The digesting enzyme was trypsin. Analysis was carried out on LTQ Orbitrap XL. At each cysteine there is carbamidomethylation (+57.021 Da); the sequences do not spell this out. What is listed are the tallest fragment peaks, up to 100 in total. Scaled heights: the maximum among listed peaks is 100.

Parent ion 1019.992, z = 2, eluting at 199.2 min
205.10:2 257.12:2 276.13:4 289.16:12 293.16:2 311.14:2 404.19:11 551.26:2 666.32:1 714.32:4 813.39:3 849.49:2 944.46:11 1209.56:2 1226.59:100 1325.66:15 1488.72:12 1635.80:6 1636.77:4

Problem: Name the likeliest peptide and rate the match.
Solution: FGAQFYVPNAPSWGLDNR, confident

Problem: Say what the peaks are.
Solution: 289.16 is y2; 944.46 is y8; 1226.59 is y11; 1325.66 is y12; 1488.72 is y13; 205.10 is b2; 276.13 is b3; 404.19 is b4; 551.26 is b5; 714.32 is b6; 813.39 is b7; 1635.80 is b15; 1209.56 is y11-NH3; 257.12 is internal GAQ; 311.14 is internal FY

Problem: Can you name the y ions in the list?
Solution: y2, y8, y11, y12 and y13.

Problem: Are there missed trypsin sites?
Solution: Zero missed sites.

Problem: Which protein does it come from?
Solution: Glutamate-putrescine ligase (puuA-II, Q88C84), residues 323 to 340; the same sequence is also encoded elsewhere (other genes: 1).

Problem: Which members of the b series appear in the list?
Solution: b2, b3, b4, b5, b6, b7 and b15.